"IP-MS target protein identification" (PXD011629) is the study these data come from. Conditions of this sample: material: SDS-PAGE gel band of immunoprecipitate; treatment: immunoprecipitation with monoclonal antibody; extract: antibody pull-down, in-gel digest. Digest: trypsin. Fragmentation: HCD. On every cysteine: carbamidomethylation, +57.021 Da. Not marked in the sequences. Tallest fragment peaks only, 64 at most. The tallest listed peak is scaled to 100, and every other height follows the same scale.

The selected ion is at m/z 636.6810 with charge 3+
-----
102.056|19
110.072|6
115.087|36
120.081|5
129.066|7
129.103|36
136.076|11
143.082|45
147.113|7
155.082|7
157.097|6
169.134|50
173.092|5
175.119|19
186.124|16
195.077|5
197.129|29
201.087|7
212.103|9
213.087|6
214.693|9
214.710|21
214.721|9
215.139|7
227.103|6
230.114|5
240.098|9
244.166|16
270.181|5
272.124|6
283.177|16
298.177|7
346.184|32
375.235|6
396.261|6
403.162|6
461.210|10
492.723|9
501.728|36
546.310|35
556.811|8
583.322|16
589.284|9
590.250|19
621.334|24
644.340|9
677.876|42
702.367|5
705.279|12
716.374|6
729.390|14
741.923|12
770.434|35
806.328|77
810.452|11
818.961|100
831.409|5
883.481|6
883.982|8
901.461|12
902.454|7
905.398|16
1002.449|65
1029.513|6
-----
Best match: AAEPGKLEQVRPQELSR
Confidence: 99%
Mods: none; Formula: C81H138N26O27; Error: -0.7 ppm; Protein's organism: Homo sapiens; Measured neutral mass: 1907.021 Da; Order not fixed by the main ion series: Q9-R11, P12-E14, L15-S16
Ion assignments: 175.119 -> y1, 375.235 -> y3, 729.390 -> y6, 556.811 -> y9 2+, 621.334 -> y10 2+, 677.876 -> y11 2+, 741.923 -> y12 2+, 770.434 -> y13 2+, 818.961 -> y14 2+, 546.310 -> y14 3+, 883.481 -> y15 2+, 143.082 -> b2, 272.124 -> b3, 810.452 -> y14-NH3 2+, 115.087 -> a2, 283.177 -> internal PGK, 396.261 -> internal PGKL, 102.056 -> immonium E, 883.982 -> y15 2+ isotope